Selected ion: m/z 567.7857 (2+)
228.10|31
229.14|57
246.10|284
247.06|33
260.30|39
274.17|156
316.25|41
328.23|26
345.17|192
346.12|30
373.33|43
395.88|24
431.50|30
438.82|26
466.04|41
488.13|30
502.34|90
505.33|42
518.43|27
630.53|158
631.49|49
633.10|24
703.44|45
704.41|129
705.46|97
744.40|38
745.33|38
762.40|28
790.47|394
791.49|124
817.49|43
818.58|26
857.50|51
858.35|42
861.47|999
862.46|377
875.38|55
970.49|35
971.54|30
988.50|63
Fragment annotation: 246.10 (a2); 260.30 (y2); 274.17 (b2); 345.17 (b3); 373.33 (y3); 395.88 (y6 2+); 502.34 (y4); 505.33 (b4); 630.53 (y5); 631.49 (y5 isotope); 744.40 (b6-H2O); 762.40 (b6); 790.47 (y6); 791.49 (y6 isotope); 857.50 (b7-H2O); 861.47 (y7); 862.46 (y7 isotope); 875.38 (b7); 970.49 (b8-H2O); 988.50 (b8)
Candidate: C(+57.02)LAC(+57.02)QELLK, 0.99
Modified residues: carbamidomethylation on C1 and carbamidomethylation on C4 | Chemical formula: C47H83N13O15S2 | Error: -0.4 ppm | Intensity explained: 79% | Cleavages seen: 7 of 8 | From protein: Uncharacterized protein (mhp487, Q600G8) | Protein positions: 605-613 | Protein's organism: Mesomycoplasma hyopneumoniae | Observed mass: 1133.557 Da

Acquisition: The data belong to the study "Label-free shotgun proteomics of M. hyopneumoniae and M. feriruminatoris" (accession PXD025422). Species listed for the study: Mesomycoplasma hyopneumoniae 232 and Mycoplasma feriruminatoris. Conditions of this sample: strain: 232; material: cells; medium: Hayflick medium without glucose with 0.5% sodium pyruvate; time: 48 h growth. Protease: trypsin. Mass spectrometer LTQ Orbitrap Velos, fragmentation CID. Fragment tolerance: 0.5 m/z.